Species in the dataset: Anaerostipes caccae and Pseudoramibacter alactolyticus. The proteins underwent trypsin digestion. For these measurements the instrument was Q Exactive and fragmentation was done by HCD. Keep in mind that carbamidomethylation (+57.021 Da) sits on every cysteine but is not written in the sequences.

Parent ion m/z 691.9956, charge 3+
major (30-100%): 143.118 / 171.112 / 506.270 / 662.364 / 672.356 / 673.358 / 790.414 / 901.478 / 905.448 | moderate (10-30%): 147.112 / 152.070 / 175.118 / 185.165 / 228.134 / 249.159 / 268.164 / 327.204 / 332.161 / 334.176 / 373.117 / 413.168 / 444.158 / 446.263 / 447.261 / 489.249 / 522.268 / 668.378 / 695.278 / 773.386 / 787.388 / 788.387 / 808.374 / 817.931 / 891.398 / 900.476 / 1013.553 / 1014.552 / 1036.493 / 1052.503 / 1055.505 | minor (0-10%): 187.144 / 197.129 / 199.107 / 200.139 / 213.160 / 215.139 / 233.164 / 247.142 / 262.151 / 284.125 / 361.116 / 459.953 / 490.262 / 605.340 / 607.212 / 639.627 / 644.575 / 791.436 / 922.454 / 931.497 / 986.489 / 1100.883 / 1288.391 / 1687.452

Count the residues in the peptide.
Length: 18 residues.

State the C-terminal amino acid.
Arginine, symbol R.

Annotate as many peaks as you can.
175.118 y(1) +R
262.151 y(2) +S
506.270 y(4) +PF
605.340 y(5) +V
662.364 y(6) +G
790.414 y(7) +Q
905.448 y(8) +D
1052.503 y(9) +M(ox)
695.278 b(6)
808.374 b(7) +L
489.249 y(4)-NH3
773.386 y(7)-NH3
373.117 b(3)-NH3
444.158 b(4)-NH3
607.212 b(5)-NH3
891.398 b(8)-H2O
332.161 int PFS

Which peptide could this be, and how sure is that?
QM(ox)NAYALTLM(ox)DQGVPFSR
Assignment confidence: confident, 99%
Other possibilities: -

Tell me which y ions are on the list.
y1, y2, y4, y5, y6, y7, y8 and y9.

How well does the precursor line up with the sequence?
Calculated m/z: 691.9959; error: -0.5 ppm.

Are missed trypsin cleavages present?
None.

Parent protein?
Acyl-CoA dehydrogenase, C-terminal domain protein (HMP0721_1528, E6MHP3, Pseudoramibacter alactolyticus), residues 296 to 313.